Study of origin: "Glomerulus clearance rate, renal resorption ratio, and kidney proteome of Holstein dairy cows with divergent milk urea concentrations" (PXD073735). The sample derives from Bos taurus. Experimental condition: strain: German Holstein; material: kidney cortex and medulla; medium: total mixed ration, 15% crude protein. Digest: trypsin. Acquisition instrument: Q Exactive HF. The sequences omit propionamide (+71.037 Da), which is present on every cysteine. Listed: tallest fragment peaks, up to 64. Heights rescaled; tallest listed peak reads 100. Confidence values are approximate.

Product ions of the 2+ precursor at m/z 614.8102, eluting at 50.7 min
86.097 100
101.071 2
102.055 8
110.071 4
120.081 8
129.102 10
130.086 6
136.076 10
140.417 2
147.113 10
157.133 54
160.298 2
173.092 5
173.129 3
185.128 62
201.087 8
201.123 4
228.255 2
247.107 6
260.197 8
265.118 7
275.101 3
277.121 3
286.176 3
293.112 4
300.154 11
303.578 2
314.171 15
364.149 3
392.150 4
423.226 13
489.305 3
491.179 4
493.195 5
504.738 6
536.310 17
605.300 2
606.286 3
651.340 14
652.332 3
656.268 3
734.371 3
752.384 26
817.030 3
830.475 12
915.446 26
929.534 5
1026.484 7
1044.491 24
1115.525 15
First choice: LAEYTDLM[+31.9898]LK
How sure: 0.90
Alternative assignments: none found
Modified residues: dioxidation on M8; Chemical formula: C54H89N11O19S; Cleavages seen: 9 of 9; From protein: Calbindin (CALB1, P04467); Position in protein: 143-152; Species: Bos taurus; Neutral mass: 1227.606 Da
Fragment ions:
y1 147.113
y2 260.197
y3 423.226
y4 536.310
y5 651.340
y6 752.384
y7 915.446
y8 1044.491
y9 1115.525
b2 185.128
b3 314.171
y1-18 129.102
y1-17 130.086
y6-18 734.371
y8-18 1026.484
a2 157.133
a3 286.176
internal AE-28 173.092
internal AE 201.087
internal YT-18 247.107
internal YT 265.118
internal EY-18 275.101
internal LM[+31.9898] 277.121
internal EY 293.112
internal AEY 364.149
internal DLM[+31.9898] 392.150
internal TDLM[+31.9898] 493.195
imm(L/I) 86.097
imm(E) 102.055
imm(Y) 136.076